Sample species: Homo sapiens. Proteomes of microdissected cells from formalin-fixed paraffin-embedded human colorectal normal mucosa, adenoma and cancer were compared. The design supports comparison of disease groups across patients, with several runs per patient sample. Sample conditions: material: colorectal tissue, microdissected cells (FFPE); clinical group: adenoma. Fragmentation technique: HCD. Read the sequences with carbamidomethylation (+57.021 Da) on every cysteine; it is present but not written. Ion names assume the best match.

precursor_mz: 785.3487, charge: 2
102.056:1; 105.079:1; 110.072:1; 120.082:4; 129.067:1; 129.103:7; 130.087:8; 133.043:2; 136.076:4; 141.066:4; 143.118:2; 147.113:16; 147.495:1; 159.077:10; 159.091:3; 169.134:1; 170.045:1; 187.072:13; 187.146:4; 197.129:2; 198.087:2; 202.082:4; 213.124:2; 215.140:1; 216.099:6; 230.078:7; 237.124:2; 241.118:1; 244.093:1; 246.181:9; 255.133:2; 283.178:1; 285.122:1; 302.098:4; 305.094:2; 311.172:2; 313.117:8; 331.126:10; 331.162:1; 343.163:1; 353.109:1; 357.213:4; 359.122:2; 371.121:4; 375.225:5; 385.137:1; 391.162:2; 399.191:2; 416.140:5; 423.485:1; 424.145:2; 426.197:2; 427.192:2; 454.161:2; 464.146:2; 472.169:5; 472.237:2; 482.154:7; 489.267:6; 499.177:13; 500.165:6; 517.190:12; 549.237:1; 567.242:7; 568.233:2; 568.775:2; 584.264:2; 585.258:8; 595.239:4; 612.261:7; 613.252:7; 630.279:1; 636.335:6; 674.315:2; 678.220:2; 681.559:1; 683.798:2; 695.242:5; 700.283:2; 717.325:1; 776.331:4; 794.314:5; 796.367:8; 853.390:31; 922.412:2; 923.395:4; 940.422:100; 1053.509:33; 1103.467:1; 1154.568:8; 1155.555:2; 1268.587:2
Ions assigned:
- y1 +K, 147.113
- y2 +V, 246.181
- y3 +E, 375.225
- y4 +N, 489.267
- y5 +F, 636.335
- y6 +C, 796.367
- y7 +G, 853.390
- y7²⁺, 427.192
- y8 +S, 940.422
- y9 +I, 1053.509
- y11 +NT, 1268.587
- b2 +GE, 187.072
- b3 +D, 302.098
- b4 +N, 416.140
- b5 +T, 517.190
- b6 +I, 630.279
- y1-H2O, 129.103
- y1-NH3, 130.087
- y3-H2O, 357.213
- y4-NH3, 472.237
- y8-H2O, 922.412
- y8-NH3, 923.395
- y10-H2O²⁺, 568.775
- y12-NH3²⁺, 683.798
- b5-H2O, 499.177
- b5-NH3, 500.165
- b6-H2O, 612.261
- b6-NH3, 613.252
- b7-NH3, 700.283
- a2, 159.077
- internal TI-CO, 187.146
- internal TI-H2O, 197.129
- internal NT-H2O, 198.087
- internal DN-CO, 202.082
- internal TI, 215.140
- internal NT, 216.099
- internal DN, 230.078
- internal NE, 244.093
- internal SGC, 305.094
- internal DNT-H2O, 313.117
- internal DNT, 331.126
- internal NEV, 343.163
- internal EDN, 359.122
- internal FNE, 391.162
- imm. E, 102.056
- imm. F, 120.082
- imm. C(cam), 133.043
Candidate: GEDNTISGCFNEVK
Confidence in the match: 0.99
Other candidates: none found
Mods: only the fixed ones | Chemical formula: C64H100N18O26S | Calculated mass: 1568.6777 Da | Protein: Calcium-activated chloride channel regulator 1 (CLCA1, A8K7I4) | Position in protein: 413-426 | Protein's organism: Homo sapiens | Stretches of unproven order: G1-E2